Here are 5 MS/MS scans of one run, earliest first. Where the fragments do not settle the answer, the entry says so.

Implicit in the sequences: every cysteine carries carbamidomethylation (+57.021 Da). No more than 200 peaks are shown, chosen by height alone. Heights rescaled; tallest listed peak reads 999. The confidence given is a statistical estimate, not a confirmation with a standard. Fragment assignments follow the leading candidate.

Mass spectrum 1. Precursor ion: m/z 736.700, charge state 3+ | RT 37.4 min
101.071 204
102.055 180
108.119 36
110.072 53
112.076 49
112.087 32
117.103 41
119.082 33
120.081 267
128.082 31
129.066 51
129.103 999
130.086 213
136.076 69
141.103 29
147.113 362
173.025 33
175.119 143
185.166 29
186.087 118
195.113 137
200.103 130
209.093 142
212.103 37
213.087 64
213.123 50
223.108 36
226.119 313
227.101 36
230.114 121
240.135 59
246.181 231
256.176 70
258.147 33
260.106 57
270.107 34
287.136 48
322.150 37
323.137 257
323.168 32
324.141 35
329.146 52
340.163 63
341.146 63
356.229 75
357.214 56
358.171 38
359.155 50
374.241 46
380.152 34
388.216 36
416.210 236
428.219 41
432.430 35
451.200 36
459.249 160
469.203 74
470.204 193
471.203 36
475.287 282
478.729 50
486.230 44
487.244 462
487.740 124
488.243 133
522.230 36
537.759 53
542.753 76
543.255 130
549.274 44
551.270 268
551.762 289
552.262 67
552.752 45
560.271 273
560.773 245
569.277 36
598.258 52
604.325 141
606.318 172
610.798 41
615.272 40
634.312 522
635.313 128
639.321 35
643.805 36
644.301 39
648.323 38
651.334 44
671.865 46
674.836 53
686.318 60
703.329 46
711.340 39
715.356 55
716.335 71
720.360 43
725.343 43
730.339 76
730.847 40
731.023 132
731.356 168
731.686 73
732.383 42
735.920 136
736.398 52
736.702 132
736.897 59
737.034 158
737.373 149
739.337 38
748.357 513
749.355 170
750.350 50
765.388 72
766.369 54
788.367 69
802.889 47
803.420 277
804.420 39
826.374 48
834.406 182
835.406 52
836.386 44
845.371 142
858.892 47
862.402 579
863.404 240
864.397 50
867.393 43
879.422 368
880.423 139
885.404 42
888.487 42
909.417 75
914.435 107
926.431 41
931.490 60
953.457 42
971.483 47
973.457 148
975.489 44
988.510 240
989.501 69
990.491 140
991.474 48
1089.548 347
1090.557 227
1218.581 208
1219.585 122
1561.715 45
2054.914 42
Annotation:
147.113 y1
246.181 y2
374.241 y3
475.287 y4
604.325 y5
732.383 y6
803.420 y7
931.490 y8
988.510 y9
1089.548 y10
1218.581 y11
256.176 b2
416.210 b3
487.244 b4
634.312 b5
748.357 b6
862.402 b7
990.491 b8
560.271 b9 2+
610.798 b10 2+
703.329 b12 2+
802.889 b14 2+
867.393 b15 2+
129.103 y1-H2O
130.086 y1-NH3
356.229 y3-H2O
357.214 y3-NH3
715.356 y6-NH3
971.483 y9-NH3
730.339 b6-H2O
845.371 b7-NH3
973.457 b8-NH3
551.270 b9-H2O 2+
551.762 b9-NH3 2+
858.892 b15-NH3 2+
909.417 b16-NH3 2+
388.216 a3
459.249 a4
606.318 a5
720.360 a6
834.406 a7
731.023 prec-NH3 3+
736.702 prec 3+
186.087 internal GQ
200.103 internal QA
212.103 internal TQ-H2O
230.114 internal TQ
260.106 internal VC
287.136 internal TGQ
329.146 internal AQE
341.146 internal QET-H2O
358.171 internal TGQA
359.155 internal QET
486.230 internal NNKE
101.071 imm. Q
102.055 imm. E
112.087 imm. R-NH3
120.081 imm. F
552.262 b9-NH3 2+ M+1
560.773 b9 2+ M+1
635.313 b5 M+1
731.356 prec-NH3 3+ M+1
731.686 prec-NH3 3+ M+2
737.034 prec 3+ M+1
737.373 prec 3+ M+2
749.355 b6 M+1
804.420 y7 M+1
835.406 a7 M+1
863.404 b7 M+1
1090.557 y10 M+1
1219.585 y11 M+1
Best hit: RVCAFNNKETGQAQETQVK (confidence 99%)
Calculated mass: 2207.0753 Da

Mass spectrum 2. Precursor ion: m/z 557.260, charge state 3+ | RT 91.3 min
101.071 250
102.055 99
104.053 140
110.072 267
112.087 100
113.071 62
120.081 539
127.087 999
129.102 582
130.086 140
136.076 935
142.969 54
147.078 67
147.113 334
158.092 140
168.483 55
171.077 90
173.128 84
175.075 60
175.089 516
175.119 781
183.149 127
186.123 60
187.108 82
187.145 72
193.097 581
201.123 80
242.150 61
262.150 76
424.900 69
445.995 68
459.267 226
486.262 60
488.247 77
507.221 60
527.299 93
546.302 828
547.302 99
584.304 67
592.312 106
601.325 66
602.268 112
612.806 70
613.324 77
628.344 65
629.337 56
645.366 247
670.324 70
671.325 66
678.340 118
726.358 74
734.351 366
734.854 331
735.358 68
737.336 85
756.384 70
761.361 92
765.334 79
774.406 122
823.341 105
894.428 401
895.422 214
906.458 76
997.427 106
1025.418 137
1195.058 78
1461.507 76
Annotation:
175.119 y1
459.267 y4
546.302 y5
645.366 y6
774.406 y7
612.806 y10 2+
670.324 y11 2+
734.351 y12 2+
602.268 b5
765.334 b6
1025.418 b8
158.092 y1-NH3
628.344 y6-NH3
175.089 a2
737.336 a6
997.427 a8
187.108 internal VS
101.071 imm. Q
102.055 imm. E
104.053 imm. M
112.087 imm. R-NH3
136.076 imm. Y
547.302 y5 M+1
734.854 y12 2+ M+1
735.358 y12 2+ M+2
Best hit: AMQDRYMEVSGNLR (confidence 90%)
Calculated mass: 1668.7712 Da

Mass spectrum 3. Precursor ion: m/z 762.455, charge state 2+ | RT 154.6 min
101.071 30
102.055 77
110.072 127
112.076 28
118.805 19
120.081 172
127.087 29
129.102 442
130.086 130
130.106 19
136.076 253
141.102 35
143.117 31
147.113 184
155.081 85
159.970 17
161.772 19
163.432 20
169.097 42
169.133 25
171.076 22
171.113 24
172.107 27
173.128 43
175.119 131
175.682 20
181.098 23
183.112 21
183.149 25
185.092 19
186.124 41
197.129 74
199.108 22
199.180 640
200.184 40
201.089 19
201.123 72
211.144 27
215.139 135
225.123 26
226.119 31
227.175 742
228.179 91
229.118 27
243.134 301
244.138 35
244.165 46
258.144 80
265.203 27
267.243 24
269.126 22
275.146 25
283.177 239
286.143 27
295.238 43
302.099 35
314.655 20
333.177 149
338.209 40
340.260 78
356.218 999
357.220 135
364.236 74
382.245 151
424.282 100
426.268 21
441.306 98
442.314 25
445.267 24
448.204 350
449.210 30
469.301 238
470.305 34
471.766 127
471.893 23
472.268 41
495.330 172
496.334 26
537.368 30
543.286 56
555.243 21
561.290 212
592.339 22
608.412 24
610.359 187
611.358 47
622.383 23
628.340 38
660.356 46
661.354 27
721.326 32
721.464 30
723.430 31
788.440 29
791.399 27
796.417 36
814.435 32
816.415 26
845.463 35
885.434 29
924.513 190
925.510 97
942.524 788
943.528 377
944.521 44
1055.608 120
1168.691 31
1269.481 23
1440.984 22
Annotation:
147.113 y1
333.177 y3
448.204 y4
561.290 y5
660.356 y6
942.524 y9
471.766 y9 2+
1055.608 y10
1168.691 y11
227.175 b2
356.218 b3
469.301 b4
129.102 y1-H2O
130.086 y1-NH3
258.144 y2-H2O
924.513 y9-H2O
338.209 b3-H2O
199.180 a2
441.306 a4
127.087 internal PG-CO
155.081 internal PG
183.149 internal LP-CO
186.124 internal GK
201.123 internal LN[+0.9840]-CO
211.144 internal LP
215.139 internal LE-CO
225.123 internal LE-H2O
229.118 internal LN[+0.9840]
243.134 internal LE
283.177 internal PGK
302.099 internal N[+0.9840]GE
382.245 internal PGKV
495.330 internal PGKVL
610.359 internal PGKVLN[+0.9840]
102.055 imm. E
130.106 y1-H2O M+1
200.184 a2 M+1
228.179 b2 M+1
244.138 internal LE M+1
357.220 b3 M+1
449.210 y4 M+1
470.305 b4 M+1
472.268 y9 2+ M+1
496.334 internal PGKVL M+1
611.358 internal PGKVLN[+0.9840] M+1
661.354 y6 M+1
925.510 y9-H2O M+1
943.528 y9 M+1
Best hit: LLELLPGKVLN[+0.9840]GEK (confidence 99%)
Calculated mass: 1522.8970 Da

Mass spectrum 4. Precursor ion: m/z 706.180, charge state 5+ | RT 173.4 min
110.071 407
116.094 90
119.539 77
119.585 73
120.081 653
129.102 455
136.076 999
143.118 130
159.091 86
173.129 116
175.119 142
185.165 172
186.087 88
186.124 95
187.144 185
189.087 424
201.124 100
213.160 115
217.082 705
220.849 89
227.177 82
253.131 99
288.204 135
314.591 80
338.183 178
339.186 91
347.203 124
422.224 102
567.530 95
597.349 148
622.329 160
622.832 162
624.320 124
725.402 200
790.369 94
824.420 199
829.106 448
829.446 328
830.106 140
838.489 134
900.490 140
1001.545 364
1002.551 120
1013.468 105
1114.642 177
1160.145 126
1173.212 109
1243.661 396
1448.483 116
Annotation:
175.119 y1
347.203 y3
597.349 y5
725.402 y6
838.489 y7
1001.545 y8
1114.642 y9
1243.661 y21 2+
217.082 b2
189.087 a2
173.129 internal VT-CO
185.165 internal LV-CO
186.087 internal AN
201.124 internal VT
213.160 internal LV
110.071 imm. H
136.076 imm. Y
1002.551 y8 M+1
Best hit: SELVANNVTLPAGEQ[+0.9840]RKDVYVQLYLQHLTAR (confidence 65%); or SELVANNVTLPAGEQRKDVYVQ[+0.9840]LYLQHLTAR (confidence 15%)

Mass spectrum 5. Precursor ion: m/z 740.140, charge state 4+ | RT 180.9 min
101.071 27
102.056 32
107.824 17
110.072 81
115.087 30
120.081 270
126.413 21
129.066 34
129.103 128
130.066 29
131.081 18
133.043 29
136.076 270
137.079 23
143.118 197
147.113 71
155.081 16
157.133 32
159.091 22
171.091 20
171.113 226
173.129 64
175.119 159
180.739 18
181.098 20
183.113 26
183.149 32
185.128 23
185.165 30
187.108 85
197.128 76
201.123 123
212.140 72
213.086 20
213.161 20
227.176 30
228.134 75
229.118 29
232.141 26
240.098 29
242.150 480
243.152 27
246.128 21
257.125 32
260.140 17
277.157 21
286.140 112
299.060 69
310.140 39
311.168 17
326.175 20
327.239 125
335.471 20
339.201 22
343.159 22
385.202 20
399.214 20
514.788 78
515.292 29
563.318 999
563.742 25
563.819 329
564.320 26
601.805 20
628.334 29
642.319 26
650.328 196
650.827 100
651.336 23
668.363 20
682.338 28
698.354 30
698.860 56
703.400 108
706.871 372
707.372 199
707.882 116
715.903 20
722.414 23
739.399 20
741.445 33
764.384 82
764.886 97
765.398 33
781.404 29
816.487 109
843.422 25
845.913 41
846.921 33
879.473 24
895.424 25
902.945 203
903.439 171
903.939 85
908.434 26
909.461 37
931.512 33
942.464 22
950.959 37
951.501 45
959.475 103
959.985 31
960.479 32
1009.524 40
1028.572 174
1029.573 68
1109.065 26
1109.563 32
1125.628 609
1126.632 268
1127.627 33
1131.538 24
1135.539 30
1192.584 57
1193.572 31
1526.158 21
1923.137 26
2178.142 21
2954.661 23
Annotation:
175.119 y1
601.805 y9 2+
650.328 y10 2+
706.871 y11 2+
764.384 y12 2+
845.913 y13 2+
902.945 y14 2+
959.475 y15 2+
1109.065 y18 2+
171.113 b2
286.140 b3
385.202 b4
698.354 y11-NH3 2+
950.959 y15-NH3 2+
143.118 a2
343.159 internal DVQ
101.071 imm. Q
102.056 imm. E
110.072 imm. H
136.076 imm. Y
137.079 imm. Y M+1
650.827 y10 2+ M+1
698.860 y11-NH3 2+ M+1
707.372 y11 2+ M+1
764.886 y12 2+ M+1
903.439 y14 2+ M+1
903.939 y14 2+ M+2
959.985 y15 2+ M+1
960.479 y15 2+ M+2
1109.563 y18 2+ M+1
Best hit: GIDVQQVSLVINYDLPTNRENYIHR with an M+1 precursor (confidence 90%)
Calculated mass: 2955.5203 Da
Likely co-fragmented peptide: LGALPPDIGTLGSLR, charge 2, m/z 740.43; its peaks: b3 242.150, y8 816.487, y9 931.512, y10 1028.572, y11 1125.628

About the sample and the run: Species: Homo sapiens. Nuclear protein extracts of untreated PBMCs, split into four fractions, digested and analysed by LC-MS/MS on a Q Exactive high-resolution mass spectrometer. Experimental condition: material: peripheral blood mononuclear cells; treatment: untreated control; extract: nuclear proteins; method: Q Exactive LC-MS/MS. Proteins were digested with trypsin. MS2 fragmentation method: HCD.